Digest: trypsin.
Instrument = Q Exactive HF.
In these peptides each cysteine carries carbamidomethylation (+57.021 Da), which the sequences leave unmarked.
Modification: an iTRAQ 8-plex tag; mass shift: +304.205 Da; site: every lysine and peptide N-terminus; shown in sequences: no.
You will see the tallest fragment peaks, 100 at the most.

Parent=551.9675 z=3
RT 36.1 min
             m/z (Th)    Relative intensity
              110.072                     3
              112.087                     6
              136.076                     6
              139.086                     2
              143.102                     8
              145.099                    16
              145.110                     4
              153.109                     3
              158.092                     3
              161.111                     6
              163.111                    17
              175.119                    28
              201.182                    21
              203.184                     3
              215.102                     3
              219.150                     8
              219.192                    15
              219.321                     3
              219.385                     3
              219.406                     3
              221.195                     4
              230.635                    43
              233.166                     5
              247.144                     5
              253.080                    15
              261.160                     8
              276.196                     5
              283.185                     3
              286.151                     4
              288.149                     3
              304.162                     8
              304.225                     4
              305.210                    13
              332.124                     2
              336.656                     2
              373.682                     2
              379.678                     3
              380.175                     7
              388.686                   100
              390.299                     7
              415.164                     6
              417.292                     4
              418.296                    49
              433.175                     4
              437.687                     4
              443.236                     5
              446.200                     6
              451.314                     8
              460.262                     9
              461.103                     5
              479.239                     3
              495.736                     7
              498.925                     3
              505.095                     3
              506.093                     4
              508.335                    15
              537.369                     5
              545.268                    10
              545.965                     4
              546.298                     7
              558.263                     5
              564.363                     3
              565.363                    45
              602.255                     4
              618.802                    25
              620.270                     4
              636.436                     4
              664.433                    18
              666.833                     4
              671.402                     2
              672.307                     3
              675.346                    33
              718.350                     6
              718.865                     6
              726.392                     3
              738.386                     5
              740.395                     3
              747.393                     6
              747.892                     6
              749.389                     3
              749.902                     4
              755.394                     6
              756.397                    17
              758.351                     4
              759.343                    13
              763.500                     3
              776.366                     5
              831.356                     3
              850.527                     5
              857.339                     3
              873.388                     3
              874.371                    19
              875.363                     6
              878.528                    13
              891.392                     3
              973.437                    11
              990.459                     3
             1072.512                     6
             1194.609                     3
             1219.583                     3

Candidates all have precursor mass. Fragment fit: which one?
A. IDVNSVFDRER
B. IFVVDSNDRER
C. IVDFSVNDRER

B - IFVVDSNDRER.

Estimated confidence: 99%
Fragment ions:
m/z 112.087: Imm-R-NH3
m/z 158.092: y1-NH3
m/z 175.119: y1
m/z 215.102: internal VD
m/z 219.150: internal FV-CO
m/z 230.635: y3^2
m/z 247.144: internal FV
m/z 286.151: y2-H2O
m/z 288.149: y4^2
m/z 304.162: y2
m/z 336.656: y5-NH3^2
m/z 379.678: y6-H2O^2
m/z 380.175: y6-NH3^2
m/z 388.686: y6^2
m/z 390.299: a1
m/z 418.296: b1
m/z 437.687: y7-NH3^2
m/z 443.236: y3-NH3
m/z 446.200: y7^2
m/z 460.262: y3
m/z 495.736: y8^2
m/z 537.369: a2
m/z 545.268: y9^2
m/z 545.965: precursor-H2O^3
m/z 546.298: precursor-NH3^3
m/z 558.263: y4-NH3
m/z 565.363: b2
m/z 618.802: y10^2
m/z 636.436: a3
m/z 664.433: b3
m/z 672.307: y5-NH3
m/z 740.395: b10^2
m/z 758.351: y6-H2O
m/z 759.343: y6-NH3
m/z 763.500: b4
m/z 776.366: y6
m/z 873.388: y7-H2O
m/z 874.371: y7-NH3
m/z 878.528: b5
m/z 891.392: y7
m/z 973.437: y8-NH3
m/z 990.459: y8
m/z 1072.512: y9-NH3
m/z 1219.583: y10-NH3